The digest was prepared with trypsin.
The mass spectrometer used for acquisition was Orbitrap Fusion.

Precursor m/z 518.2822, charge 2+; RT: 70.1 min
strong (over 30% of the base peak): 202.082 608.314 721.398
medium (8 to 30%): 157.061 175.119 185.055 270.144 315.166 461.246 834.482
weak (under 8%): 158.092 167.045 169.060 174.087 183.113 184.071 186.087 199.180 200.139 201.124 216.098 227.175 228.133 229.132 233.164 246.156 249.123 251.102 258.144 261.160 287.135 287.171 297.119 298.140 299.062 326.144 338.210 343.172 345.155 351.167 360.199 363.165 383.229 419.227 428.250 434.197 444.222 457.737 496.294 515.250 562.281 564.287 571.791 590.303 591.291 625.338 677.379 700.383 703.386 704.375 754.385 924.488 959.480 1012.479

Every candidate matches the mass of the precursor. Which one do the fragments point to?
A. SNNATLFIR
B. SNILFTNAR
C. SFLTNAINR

Candidate B. The b and y ions that match come to 3 for A, 10 for B and 1 for C.

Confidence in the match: 0.99
Peak assignments:
- 175.119: y_1 +R
- 246.156: y_2 +A
- 360.199: y_3 +N
- 461.246: y_4 +T
- 608.314: y_5 +F
- 721.398: y_6 +L
- 834.482: y_7 +I
- 202.082: b_2 +SN
- 315.166: b_3 +I
- 428.250: b_4 +L
- 158.092: y_1-NH3
- 229.132: y_2-NH3
- 343.172: y_3-NH3
- 444.222: y_4-NH3
- 590.303: y_5-H2O
- 591.291: y_5-NH3
- 703.386: y_6-H2O
- 704.375: y_6-NH3
- 184.071: b_2-H2O
- 185.055: b_2-NH3
- 298.140: b_3-NH3
- 174.087: a_2
- 287.171: a_3
- 186.087: int(NA)
- 199.180: int(IL-CO)
- 200.139: int(NI-CO)
- 216.098: int(TN)
- 227.175: int(IL)
- 228.133: int(NI)
- 233.164: int(LF-CO)
- 249.123: int(FT)
- 261.160: int(LF)
- 287.135: int(TNA)
- 345.155: int(FTN-H2O)
- 363.165: int(FTN)